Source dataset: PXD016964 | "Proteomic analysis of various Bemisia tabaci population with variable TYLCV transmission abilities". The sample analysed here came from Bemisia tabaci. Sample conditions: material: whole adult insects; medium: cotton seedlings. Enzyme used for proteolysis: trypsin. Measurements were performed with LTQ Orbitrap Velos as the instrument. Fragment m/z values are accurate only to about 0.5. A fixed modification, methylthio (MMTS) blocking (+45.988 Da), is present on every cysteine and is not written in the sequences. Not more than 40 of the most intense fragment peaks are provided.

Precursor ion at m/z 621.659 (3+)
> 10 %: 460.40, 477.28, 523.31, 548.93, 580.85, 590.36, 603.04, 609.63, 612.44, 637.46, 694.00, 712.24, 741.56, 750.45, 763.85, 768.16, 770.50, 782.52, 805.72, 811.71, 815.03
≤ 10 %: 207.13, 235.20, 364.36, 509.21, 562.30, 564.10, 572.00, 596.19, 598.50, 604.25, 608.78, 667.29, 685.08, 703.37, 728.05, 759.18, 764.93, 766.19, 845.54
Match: SFEIILDTPNSQTNRK
Confidence: 90%
Modifications: none; Elemental formula: C80H131N23O28; Calculated mass: 1861.9534 Da; Share of listed intensity explained: 66%; Cleavages seen: 9 of 15; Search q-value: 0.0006; Neutral mass: 1861.955 Da; Order not fixed by the main ion series: S1-F2, N10-S11, Q12-K16
Annotated peaks:
  207.13 a2
  235.20 b2
  364.36 b3
  460.40 b8^2
  477.28 b4
  509.21 b9^2
  523.31 y9^2
  580.85 y10^2
  590.36 b5
  609.63 b11^2
  637.46 y11^2
  685.08 y12-H2O^2
  694.00 y12^2
  703.37 b6
  741.56 y13-H2O^2
  750.45 y13^2
  815.03 y14^2